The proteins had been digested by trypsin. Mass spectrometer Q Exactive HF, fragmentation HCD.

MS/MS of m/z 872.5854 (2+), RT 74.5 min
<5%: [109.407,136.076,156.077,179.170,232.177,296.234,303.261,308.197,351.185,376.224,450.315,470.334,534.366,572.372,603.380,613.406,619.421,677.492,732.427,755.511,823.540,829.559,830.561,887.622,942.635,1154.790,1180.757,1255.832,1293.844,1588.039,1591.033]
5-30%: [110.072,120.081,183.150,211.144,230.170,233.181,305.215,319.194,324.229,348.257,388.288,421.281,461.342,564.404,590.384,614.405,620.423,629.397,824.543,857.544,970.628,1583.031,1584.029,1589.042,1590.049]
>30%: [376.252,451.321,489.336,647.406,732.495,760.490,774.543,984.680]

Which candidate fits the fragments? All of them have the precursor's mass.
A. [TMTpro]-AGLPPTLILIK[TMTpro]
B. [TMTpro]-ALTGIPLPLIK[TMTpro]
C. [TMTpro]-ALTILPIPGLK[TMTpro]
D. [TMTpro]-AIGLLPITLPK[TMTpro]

B

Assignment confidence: confident
Ion assignments:
451.321	y1
564.404	y2
677.492	y3
774.543	y4
887.622	y5
984.680	y6
1154.790	y8
1255.832	y9
376.252	b1
489.336	b2
590.384	b3
647.406	b4
760.490	b5
857.544	b6
970.628	b7
1180.757	b9
1293.844	b10
619.421	y9-H2O²⁺
572.372	b3-H2O
629.397	b4-H2O
348.257	a1
461.342	a2
732.495	a5
942.635	a7
183.150	internal IP-CO
211.144	internal IP
308.197	internal PLP
324.229	internal IPL
421.281	internal IPLP
534.366	internal PLPLI
305.215	cleaved tag